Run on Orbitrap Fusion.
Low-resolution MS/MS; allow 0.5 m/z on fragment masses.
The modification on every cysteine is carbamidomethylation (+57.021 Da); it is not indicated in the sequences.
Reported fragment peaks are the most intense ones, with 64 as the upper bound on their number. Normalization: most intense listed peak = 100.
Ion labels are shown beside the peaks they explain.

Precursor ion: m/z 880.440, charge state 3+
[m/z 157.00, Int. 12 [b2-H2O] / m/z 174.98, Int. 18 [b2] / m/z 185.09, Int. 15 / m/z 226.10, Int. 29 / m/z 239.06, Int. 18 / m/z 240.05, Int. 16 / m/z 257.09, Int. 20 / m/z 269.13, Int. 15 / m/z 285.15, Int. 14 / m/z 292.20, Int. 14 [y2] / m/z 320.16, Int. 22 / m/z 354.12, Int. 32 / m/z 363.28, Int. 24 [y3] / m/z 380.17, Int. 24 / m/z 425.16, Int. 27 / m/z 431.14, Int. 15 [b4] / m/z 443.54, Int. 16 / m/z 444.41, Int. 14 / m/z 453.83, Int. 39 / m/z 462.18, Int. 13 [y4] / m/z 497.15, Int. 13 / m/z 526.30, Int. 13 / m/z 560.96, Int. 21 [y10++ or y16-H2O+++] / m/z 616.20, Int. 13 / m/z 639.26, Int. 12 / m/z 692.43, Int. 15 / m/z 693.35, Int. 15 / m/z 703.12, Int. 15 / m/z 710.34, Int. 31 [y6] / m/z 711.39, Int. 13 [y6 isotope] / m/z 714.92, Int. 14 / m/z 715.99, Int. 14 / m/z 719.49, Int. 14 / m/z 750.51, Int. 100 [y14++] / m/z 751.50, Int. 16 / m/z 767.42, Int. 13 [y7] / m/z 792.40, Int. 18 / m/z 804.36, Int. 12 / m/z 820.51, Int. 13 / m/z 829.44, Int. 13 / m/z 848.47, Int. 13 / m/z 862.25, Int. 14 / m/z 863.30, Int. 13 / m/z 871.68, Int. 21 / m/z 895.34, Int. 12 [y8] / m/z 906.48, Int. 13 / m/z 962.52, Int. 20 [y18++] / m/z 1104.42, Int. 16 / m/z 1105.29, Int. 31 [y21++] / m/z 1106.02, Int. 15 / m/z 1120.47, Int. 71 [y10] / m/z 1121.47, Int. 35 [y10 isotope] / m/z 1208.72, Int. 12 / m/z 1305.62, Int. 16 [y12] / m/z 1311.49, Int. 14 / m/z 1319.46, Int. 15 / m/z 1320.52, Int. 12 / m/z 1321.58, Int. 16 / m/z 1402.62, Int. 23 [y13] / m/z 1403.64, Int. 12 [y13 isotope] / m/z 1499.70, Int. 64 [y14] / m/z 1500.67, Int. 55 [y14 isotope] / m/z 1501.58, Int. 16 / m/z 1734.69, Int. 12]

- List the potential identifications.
  SSQQPSTPQQAPPGQPQQGTFVAHK(+8.01) (prob. 99%)

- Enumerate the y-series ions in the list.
  y2, y3, y4, y6, y7, y8, y10, y12, y13, y14, y18 and y21.

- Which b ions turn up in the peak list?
  b2 and b4.

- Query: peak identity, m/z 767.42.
  You are looking at y7 at m/z 767.42, which corresponds to the last 7 residues (GTFVAHK), charge 1+.